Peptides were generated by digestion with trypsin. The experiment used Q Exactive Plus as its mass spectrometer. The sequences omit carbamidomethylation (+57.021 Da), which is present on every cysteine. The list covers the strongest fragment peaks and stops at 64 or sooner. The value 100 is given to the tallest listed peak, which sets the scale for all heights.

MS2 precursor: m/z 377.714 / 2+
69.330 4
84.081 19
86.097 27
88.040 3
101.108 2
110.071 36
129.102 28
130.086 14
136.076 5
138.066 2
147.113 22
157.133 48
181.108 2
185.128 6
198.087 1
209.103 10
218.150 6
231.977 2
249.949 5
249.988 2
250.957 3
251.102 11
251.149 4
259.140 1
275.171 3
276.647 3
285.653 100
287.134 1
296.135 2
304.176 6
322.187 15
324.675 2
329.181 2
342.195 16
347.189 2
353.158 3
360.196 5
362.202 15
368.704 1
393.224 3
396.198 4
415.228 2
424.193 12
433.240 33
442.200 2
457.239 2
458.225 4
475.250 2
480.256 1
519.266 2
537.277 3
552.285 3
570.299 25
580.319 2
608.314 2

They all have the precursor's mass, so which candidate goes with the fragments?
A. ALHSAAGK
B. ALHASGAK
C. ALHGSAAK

Pick B, ALHASGAK. Totals of matched b and y ions: 10 for A, 14 for B and 10 for C.

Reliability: 99%
What each peak is: 84.081 = Imm-K-NH3, 86.097 = Imm-L/I, 101.108 = Imm-K, 110.071 = Imm-H, 129.102 = y1-H2O+, 130.086 = y1-NH3+, 147.113 = y1+, 157.133 = a2+, 181.108 = internal HA-CO, 185.128 = b2+, 209.103 = internal HA, 218.150 = y2+, 251.149 = internal LH, 275.171 = y3+, 276.647 = y6-H2O++, 285.653 = y6++, 287.134 = internal ASGA, 296.135 = internal HAS, 304.176 = b3-H2O+, 322.187 = b3+, 342.195 = y7++, 353.158 = internal HASG, 362.202 = y4+, 368.704 = prec-H2O++, 393.224 = b4+, 415.228 = y5-H2O+, 433.240 = y5+, 480.256 = b5+, 519.266 = b6-H2O+, 537.277 = b6+, 552.285 = y6-H2O+, 570.299 = y6+, 580.319 = a7+, 608.314 = b7+